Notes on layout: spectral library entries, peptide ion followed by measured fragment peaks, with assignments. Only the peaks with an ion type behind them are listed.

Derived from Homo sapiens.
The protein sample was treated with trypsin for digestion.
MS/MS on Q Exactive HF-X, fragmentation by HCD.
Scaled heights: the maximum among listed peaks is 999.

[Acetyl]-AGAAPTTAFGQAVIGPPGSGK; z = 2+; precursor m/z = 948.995
peak 147.112 / 117 y1; peak 171.077 / 213 b2; peak 214.117 / 129 a3; peak 242.113 / 999 b3; peak 313.150 / 432 b4; peak 356.192 / 104 GQAV internal; peak 445.235 / 113 y5; peak 542.292 / 722 y6; peak 599.314 / 949 y7; peak 665.324 / 193 b8-H2O;
peak 712.398 / 322 y8; peak 792.924 / 136 y17 2+; peak 811.457 / 169 y9; peak 882.504 / 115 y10; peak 1067.595 / 208 y12; peak 1214.649 / 234 y13; peak 1285.667 / 123 y14; peak 1584.842 / 287 y17
Match confidence: 0.99

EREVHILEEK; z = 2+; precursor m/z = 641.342
peak 102.056 / 101 a1; peak 110.071 / 197 imm. H; peak 129.102 / 999 y1-H2O; peak 130.086 / 389 y1-NH3; peak 147.113 / 744 y1; peak 243.135 / 119 LE internal; peak 258.144 / 609 y2-H2O; peak 269.124 / 73 b2-NH3; peak 276.155 / 776 y2; peak 326.163 / 463 b5 2+;
peak 372.177 / 105 LEE internal; peak 382.706 / 575 b6 2+; peak 387.187 / 435 y3-H2O; peak 405.198 / 292 y3; peak 439.246 / 275 b7 2+; peak 486.265 / 148 a4; peak 489.771 / 75 y8-H2O 2+; peak 503.770 / 714 b8 2+; peak 514.263 / 120 b4; peak 518.282 / 399 y4;
peak 568.292 / 480 b9 2+; peak 576.821 / 277 y9 2+; peak 623.329 / 83 a5; peak 631.367 / 136 y5; peak 632.341 / 826 precursor-H2O 2+; peak 651.319 / 522 b5; peak 736.406 / 195 a6; peak 746.398 / 205 b6-H2O; peak 764.405 / 434 b6; peak 849.494 / 123 a7;
peak 859.482 / 138 b7-H2O; peak 860.480 / 141 b7-H2O M+1; peak 877.489 / 450 b7; peak 978.543 / 145 a8; peak 1006.534 / 558 b8; peak 1135.579 / 220 b9
Match confidence: 0.99

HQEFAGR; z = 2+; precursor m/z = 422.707
peak 84.045 / 45 imm. E-H2O; peak 101.071 / 67 imm. Q; peak 110.072 / 999 imm. H; peak 112.087 / 196 imm. R-NH3; peak 129.113 / 47 imm. R; peak 157.109 / 107 y1-H2O; peak 158.093 / 188 y1-NH3; peak 175.119 / 520 y1; peak 249.098 / 40 b2-NH3; peak 266.124 / 58 b2;
peak 286.151 / 74 y3-NH3; peak 450.246 / 40 y4; peak 579.291 / 80 y5; peak 707.350 / 74 y6
Match confidence: 0.90

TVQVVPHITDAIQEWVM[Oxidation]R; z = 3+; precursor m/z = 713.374
peak 159.092 / 67 imm. W; peak 173.128 / 999 a2; peak 175.119 / 112 y1; peak 183.113 / 163 b2-H2O; peak 201.123 / 357 b2; peak 329.182 / 95 b3; peak 421.221 / 59 y3; peak 543.301 / 83 y4-CH4SO; peak 564.277 / 63 PHITD internal; peak 607.300 / 87 y4;
peak 672.344 / 76 y5-CH4SO; peak 707.701 / 86 precursor-NH3 3+; peak 736.342 / 123 y5; peak 757.865 / 56 y12 2+; peak 774.396 / 110 y13-CH4SO 2+; peak 800.404 / 95 y6-CH4SO; peak 806.401 / 254 y13 2+; peak 864.400 / 154 y6; peak 1200.596 / 76 y10-CH4SO; peak 1264.601 / 116 y10
Match confidence: 0.99

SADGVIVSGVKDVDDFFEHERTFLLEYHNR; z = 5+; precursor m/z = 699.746
peak 244.129 / 347 VSG internal; peak 270.181 / 219 GVI internal; peak 272.123 / 968 DGV internal; peak 274.102 / 335 b3; peak 331.123 / 200 b4; peak 426.216 / 231 y3; peak 589.282 / 324 y4; peak 718.326 / 332 y5; peak 739.371 / 407 y11 2+; peak 807.901 / 343 y12 2+;
peak 808.406 / 406 y12 2+ M+1; peak 813.404 / 517 y6-H2O; peak 831.402 / 356 y6; peak 870.743 / 226 y20 3+; peak 871.082 / 439 y20 3+ M+1; peak 872.432 / 268 y13 2+; peak 945.956 / 205 y14 2+; peak 951.793 / 999 y23 3+; peak 984.812 / 759 y24 3+; peak 1022.508 / 563 y25 3+;
peak 1241.558 / 196 y19 2+; peak 1242.060 / 369 y19 2+ M+1
Match confidence: 0.99